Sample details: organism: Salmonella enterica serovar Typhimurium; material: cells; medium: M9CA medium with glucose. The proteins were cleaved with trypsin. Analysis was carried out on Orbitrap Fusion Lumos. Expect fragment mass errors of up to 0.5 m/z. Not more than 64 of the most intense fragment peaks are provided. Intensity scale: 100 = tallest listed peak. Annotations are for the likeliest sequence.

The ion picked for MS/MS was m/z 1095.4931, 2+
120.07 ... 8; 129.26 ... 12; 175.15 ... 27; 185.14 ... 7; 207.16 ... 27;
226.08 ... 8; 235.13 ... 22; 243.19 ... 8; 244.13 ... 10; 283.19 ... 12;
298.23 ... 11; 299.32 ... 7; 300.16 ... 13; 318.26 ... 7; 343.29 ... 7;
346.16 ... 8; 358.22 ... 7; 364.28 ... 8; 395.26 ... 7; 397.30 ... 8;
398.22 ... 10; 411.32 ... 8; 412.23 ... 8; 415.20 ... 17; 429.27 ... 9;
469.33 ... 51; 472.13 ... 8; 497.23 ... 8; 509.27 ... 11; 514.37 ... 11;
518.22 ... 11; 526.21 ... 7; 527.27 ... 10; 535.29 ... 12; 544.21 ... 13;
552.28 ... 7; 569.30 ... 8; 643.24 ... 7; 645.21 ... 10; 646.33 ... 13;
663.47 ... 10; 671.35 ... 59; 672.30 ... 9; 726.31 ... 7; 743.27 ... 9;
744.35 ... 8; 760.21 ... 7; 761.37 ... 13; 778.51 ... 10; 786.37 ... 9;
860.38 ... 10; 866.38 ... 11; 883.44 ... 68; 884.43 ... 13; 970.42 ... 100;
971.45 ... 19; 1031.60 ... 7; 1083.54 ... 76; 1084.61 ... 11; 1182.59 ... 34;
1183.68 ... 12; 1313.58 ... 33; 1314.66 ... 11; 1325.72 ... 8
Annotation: 175.15 y1 | 469.33 y3 | 671.35 y5 | 786.37 y6 | 883.44 y7 | 970.42 y8 | 1083.54 y9 | 1182.59 y10 | 1313.58 y11 | 235.13 b2 | 364.28 b3 | 535.29 b5 | 866.38 y7-NH3 | 346.16 b3-H2O | 518.22 b5-NH3 | 645.21 b6-H2O | 646.33 b6-NH3 | 760.21 b7-H2O | 761.37 b7-NH3 | 860.38 b8-NH3 | 207.16 a2 | 120.07 imm F | 672.30 y5 13C | 884.43 y7 13C | 971.45 y8 13C | 1084.61 y9 13C | 1183.68 y10 13C | 1314.66 y11 13C
Best candidate: SFEGNQDVMVLSPDSDFFR, probability 0.99
Theoretical neutral mass: 2188.9735 Da | Precursor mass error: -0.9 ppm | Bonds covered: 12 of 18 | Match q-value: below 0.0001 | Observed mass: 2188.972 Da | Stretches of unproven order: S1-F2, G4-N5, Q6-V8, S15-D16